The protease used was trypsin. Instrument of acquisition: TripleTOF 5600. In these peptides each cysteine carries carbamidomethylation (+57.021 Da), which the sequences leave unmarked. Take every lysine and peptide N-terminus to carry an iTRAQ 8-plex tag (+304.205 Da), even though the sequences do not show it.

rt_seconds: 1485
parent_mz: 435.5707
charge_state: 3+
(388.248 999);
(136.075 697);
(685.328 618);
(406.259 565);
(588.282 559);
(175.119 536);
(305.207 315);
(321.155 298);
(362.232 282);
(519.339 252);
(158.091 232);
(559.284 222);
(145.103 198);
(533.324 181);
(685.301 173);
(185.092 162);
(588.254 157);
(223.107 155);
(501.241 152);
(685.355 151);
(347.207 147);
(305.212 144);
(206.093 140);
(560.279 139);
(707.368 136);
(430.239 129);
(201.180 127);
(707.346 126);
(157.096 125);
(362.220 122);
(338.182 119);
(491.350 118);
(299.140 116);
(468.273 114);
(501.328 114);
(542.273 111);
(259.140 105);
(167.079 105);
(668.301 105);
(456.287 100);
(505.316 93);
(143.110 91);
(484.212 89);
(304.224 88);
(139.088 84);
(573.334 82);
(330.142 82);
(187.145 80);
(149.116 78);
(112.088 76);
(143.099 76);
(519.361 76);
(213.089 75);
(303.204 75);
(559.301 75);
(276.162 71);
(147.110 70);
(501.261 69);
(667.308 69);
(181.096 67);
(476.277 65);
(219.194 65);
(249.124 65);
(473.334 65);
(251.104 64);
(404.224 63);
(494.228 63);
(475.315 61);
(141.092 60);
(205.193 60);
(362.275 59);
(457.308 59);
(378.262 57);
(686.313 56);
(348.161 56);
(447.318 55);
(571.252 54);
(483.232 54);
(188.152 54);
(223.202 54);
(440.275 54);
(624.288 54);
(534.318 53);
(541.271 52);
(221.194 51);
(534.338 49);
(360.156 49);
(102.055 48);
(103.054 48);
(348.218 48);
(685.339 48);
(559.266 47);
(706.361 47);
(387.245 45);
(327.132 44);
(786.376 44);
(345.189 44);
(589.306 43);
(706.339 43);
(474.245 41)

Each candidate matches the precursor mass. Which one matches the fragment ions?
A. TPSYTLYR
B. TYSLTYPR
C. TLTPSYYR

Final answer: C, TLTPSYYR.

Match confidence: 99%
Peak identities:
immonium Y: 136.075
y1-NH3: 158.091
y1: 175.119
cleaved tag: 305.212
y2-NH3: 321.155
y2: 338.182
a1: 378.262
b1: 406.259
y3-H2O: 483.232
y3-NH3: 484.212
a2: 491.350
y3: 501.241
b2-H2O: 501.328
b2: 519.339
y4-NH3: 571.252
y4: 588.282
y5-NH3: 668.301
y5: 685.328
y6: 786.376